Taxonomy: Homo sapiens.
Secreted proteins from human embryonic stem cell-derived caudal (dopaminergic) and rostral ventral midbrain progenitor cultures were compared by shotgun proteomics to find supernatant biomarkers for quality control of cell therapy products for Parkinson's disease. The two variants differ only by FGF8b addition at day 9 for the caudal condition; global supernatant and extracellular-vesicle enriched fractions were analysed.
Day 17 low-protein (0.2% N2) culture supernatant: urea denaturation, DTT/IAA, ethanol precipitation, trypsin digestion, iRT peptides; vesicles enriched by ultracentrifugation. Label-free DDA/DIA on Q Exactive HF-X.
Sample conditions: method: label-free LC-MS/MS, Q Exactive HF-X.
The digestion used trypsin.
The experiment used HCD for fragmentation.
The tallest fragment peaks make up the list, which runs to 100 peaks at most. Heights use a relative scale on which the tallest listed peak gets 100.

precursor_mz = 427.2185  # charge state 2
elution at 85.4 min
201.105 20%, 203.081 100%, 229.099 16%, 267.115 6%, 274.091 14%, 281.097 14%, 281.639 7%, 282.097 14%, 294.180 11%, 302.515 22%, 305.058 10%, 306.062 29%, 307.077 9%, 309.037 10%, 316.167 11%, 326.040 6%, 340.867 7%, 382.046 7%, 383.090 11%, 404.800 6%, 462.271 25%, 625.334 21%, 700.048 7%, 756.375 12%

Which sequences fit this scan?
PMYPAFK
Certainty: 98%
Runners-up: none close

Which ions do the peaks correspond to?
- 201.105: a2
- 229.099: b2
- 294.180: y2
- 316.167: internal PAF
- 462.271: y4
- 625.334: y5
- 756.375: y6

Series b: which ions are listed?
b2.

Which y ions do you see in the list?
y2, y4, y5 and y6.